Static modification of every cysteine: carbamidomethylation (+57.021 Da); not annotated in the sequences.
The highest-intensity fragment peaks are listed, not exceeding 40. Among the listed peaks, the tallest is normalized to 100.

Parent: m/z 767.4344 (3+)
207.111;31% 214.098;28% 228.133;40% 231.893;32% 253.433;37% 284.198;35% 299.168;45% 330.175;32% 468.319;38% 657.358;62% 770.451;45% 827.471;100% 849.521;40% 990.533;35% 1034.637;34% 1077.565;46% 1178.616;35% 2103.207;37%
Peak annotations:
228.133: internal LGG
284.198: b3+
468.319: b5+
657.358: y5+
770.451: y6+
827.471: y7+
849.521: b10-H2O+
990.533: y8+
1077.565: y9+
1178.616: y10+
Peptide matches: {"IGIIALGGATLAATSYGLYALYK": "fairly high"}
Mods: none | Chemical formula: C109H174N24O30 | Error: -0.6 ppm | Share of listed intensity explained: 63% | Bonds covered: 8 of 22 | Precursor neutral mass: 2299.281 Da | Stretches of unproven order: I1-I3, I4-A5, L6-A13, Y19-K23

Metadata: organism=Nematostella vectensis. Proteolysis was carried out with trypsin. These spectra were measured on Q Exactive. Fragment peaks have been charge-reduced to 1+ wherever their charge could be determined.